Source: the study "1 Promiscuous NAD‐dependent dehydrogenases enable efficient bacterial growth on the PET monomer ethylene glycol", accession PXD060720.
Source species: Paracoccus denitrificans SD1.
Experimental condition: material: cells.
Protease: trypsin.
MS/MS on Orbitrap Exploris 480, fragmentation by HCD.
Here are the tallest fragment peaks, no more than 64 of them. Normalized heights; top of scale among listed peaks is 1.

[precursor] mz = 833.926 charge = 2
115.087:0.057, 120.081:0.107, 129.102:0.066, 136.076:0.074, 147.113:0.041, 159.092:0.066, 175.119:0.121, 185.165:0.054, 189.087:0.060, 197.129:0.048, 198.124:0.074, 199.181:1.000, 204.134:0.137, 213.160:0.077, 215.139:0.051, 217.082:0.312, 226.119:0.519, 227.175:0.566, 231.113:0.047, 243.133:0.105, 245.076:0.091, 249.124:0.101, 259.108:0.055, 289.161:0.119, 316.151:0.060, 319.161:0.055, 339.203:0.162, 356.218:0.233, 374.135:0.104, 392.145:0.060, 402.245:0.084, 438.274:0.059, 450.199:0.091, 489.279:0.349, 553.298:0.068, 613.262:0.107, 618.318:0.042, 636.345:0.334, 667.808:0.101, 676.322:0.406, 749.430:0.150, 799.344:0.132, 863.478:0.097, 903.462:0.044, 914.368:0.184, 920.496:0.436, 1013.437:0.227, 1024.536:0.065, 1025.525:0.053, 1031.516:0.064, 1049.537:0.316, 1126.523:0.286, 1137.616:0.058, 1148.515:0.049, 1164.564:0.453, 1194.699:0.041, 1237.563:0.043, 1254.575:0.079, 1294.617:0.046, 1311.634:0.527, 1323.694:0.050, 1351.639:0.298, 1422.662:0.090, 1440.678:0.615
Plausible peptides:
1. LIEFDEGNLFSLNR (very strong, 99%)
Modifications: none | Formula: C75H115N19O24 | Theoretical neutral mass: 1665.8362 Da | Intensity explained: 58% | Bond coverage: 12 of 13 | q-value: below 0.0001 | From protein: LPS-assembly protein LptD (lptD, A1B0G7) | Residues: 572-585 | Neutral mass: 1665.837 Da
Assignments:
120.081 → Imm-F
175.119 → y1+
199.181 → a2+
215.139 → int IE-CO
227.175 → b2+
243.133 → int IE
245.076 → int DE
289.161 → y2+
356.218 → b3+
374.135 → int EFD-H2O
392.145 → int EFD
402.245 → y3+
489.279 → y4+
618.318 → b5+
636.345 → y5+
749.430 → y6+
863.478 → y7+
903.462 → y8-NH3+
920.496 → y8+
1049.537 → y9+
1164.564 → y10+
1294.617 → y11-NH3+
1311.634 → y11+
1422.662 → y12-H2O+
1440.678 → y12+
Looks chimeric with: TDVPQIVDWYMDGK [z=2] - y1+ 147.113, y2+ 204.134, b2+ 217.082, b3+ 316.151, y3+ 319.161, y4+ 450.199, y5+ 613.262, y6+ 799.344, y7+ 914.368, y8+ 1013.437, y9+ 1126.523, y10+ 1254.575, y11+ 1351.639